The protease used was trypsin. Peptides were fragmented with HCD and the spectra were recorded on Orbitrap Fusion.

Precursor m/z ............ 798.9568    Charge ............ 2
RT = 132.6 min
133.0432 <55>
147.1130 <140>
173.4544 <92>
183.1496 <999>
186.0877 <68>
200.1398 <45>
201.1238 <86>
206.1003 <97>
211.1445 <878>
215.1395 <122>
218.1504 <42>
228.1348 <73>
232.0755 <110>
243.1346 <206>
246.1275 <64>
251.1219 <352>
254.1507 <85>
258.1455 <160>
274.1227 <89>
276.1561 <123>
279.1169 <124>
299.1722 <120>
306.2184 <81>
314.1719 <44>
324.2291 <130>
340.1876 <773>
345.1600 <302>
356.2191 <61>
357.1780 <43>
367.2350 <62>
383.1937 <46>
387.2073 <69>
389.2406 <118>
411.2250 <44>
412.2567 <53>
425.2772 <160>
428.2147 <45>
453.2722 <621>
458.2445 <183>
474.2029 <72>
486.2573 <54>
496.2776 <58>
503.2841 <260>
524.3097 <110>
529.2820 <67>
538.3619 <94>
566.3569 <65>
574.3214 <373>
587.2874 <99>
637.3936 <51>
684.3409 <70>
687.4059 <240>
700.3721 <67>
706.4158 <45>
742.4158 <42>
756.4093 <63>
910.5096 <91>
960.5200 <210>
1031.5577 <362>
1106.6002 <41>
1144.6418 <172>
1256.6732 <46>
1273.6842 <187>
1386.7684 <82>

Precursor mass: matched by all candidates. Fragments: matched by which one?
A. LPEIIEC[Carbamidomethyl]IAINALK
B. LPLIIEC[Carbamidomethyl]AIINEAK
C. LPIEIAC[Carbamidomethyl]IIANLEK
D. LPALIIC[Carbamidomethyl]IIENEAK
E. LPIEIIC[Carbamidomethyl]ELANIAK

Candidate C.

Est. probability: 99%
Peak identities:
| m/z | ion |
|---|---|
| 133.0432 | immonium C(cam) |
| 147.1130 | y(1) |
| 183.1496 | a(2) |
| 186.0877 | internal AN |
| 200.1398 | internal NL-CO |
| 211.1445 | b(2) |
| 215.1395 | internal IE-CO |
| 228.1348 | internal NL |
| 232.0755 | internal AC[Carbamidomethyl] |
| 243.1346 | internal IE |
| 246.1275 | internal C[Carbamidomethyl]I-CO |
| 258.1455 | y(2)-H2O |
| 274.1227 | internal C[Carbamidomethyl]I |
| 276.1561 | y(2) |
| 299.1722 | internal IAN |
| 306.2184 | b(3)-H2O |
| 314.1719 | internal EIA |
| 324.2291 | b(3) |
| 340.1876 | internal PIE |
| 345.1600 | internal IAC[Carbamidomethyl] |
| 356.2191 | internal IEI |
| 357.1780 | internal NLE |
| 387.2073 | internal C[Carbamidomethyl]II |
| 389.2406 | y(3) |
| 412.2567 | internal IIAN |
| 425.2772 | a(4) |
| 428.2147 | internal ANLE |
| 453.2722 | b(4) |
| 458.2445 | internal IAC[Carbamidomethyl]I |
| 474.2029 | internal EIAC[Carbamidomethyl] |
| 486.2573 | y(4)-NH3 |
| 503.2841 | y(4) |
| 524.3097 | internal PIEIA |
| 538.3619 | a(5) |
| 566.3569 | b(5) |
| 574.3214 | y(5) |
| 637.3936 | b(6) |
| 684.3409 | internal PIEIAC[Carbamidomethyl] |
| 687.4059 | y(6) |
| 742.4158 | y(13)++ |
| 910.5096 | b(8) |
| 960.5200 | y(8) |
| 1031.5577 | y(9) |
| 1144.6418 | y(10) |
| 1273.6842 | y(11) |
| 1386.7684 | y(12) |